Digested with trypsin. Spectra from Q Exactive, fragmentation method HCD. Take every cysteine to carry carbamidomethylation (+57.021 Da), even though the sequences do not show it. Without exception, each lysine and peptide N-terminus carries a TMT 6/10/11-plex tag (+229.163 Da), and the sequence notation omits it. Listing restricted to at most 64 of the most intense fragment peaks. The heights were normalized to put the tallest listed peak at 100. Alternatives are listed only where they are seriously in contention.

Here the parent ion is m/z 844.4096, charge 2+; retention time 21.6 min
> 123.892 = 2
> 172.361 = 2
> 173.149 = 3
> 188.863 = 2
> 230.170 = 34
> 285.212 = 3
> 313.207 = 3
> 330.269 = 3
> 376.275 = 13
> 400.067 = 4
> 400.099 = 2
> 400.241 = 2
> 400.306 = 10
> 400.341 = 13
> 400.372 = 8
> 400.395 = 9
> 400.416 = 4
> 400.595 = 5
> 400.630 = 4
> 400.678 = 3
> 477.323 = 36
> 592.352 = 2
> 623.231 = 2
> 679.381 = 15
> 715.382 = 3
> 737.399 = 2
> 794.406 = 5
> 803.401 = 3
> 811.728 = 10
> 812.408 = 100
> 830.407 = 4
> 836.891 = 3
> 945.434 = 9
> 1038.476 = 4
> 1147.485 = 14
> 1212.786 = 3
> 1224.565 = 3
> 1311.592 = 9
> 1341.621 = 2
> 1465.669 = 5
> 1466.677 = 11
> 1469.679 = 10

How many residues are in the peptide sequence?
11 residues in total.

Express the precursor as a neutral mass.
First m/z − 1.00728, then × 2: 1686.805 Da.

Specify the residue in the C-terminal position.
Lysine (K)

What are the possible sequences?
M[Oxidation]SSVEDDSDTK
P(correct): 99%

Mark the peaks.
230.17,whole tag
376.28,y1
400.24,b2-CH4SO
477.32,y2
592.35,y3
679.38,y4
715.38,b5-CH4SO
794.41,y5
812.41,precursor-CH4SO++
830.41,b6-CH4SO
945.43,b7-CH4SO
1038.48,y7
1147.49,b9-CH4SO
1224.57,y9

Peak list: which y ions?
y1, y2, y3, y4, y5, y7 and y9.

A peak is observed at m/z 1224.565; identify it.
You are looking at y9 at m/z 1224.565, which corresponds to the last 9 residues (SVEDDSDTK), charge 1+.

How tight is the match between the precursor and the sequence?
The calculated m/z equals 844.4085; accordingly, the error equals +1.3 ppm.

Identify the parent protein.
Scaffold attachment factor B1 (Safb, O88453), residues 404 to 414.